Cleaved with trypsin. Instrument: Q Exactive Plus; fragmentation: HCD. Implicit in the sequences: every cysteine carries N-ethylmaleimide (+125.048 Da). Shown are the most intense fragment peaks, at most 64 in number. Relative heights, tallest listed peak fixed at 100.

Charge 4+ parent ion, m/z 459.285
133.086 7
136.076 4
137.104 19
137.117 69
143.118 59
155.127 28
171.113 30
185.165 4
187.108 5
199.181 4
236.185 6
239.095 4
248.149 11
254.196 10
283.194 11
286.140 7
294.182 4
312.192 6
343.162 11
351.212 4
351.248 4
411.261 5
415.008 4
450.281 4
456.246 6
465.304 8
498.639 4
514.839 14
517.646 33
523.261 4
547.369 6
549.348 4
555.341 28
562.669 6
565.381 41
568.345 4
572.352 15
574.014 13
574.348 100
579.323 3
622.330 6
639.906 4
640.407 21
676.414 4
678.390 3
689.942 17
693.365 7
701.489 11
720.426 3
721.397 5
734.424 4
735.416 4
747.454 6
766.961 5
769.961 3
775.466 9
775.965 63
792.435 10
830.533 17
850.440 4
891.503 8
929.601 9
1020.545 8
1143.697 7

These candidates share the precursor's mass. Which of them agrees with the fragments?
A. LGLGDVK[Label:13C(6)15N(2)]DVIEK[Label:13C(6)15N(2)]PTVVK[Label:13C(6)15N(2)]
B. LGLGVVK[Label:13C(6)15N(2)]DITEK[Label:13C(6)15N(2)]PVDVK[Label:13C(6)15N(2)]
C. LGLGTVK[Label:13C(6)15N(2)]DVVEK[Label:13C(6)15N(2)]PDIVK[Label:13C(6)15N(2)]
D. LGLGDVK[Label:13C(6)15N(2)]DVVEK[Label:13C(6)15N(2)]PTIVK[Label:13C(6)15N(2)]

Chosen: D (LGLGDVK[Label:13C(6)15N(2)]DVVEK[Label:13C(6)15N(2)]PTIVK[Label:13C(6)15N(2)]).

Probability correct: 0.99
Annotated peaks: 155.127 [y1], 254.196 [y2], 565.381 [y5], 283.194 [y5++], 701.489 [y6], 351.248 [y6++], 830.533 [y7], 929.601 [y8], 465.304 [y8++], 514.839 [y9++], 1143.697 [y10], 572.352 [y10++], 640.407 [y11++], 689.942 [y12++], 747.454 [y13++], 498.639 [y13+++], 775.965 [y14++], 517.646 [y14+++], 555.341 [y15+++], 574.348 [y16+++], 171.113 [b2], 456.246 [b5], 734.424 [b14++], 137.117 [y1-H2O], 236.185 [y2-H2O], 547.369 [y5-H2O], 766.961 [y14-H2O++], 143.118 [a2], 286.140 [internal LGD], 294.182 [internal PTI-H2O], 312.192 [internal PTI], 343.162 [internal GLGD], 351.212 [internal DVK[Label:13C(6)15N(2)]], 411.261 [internal PTIV], 450.281 [internal VK[Label:13C(6)15N(2)]DV]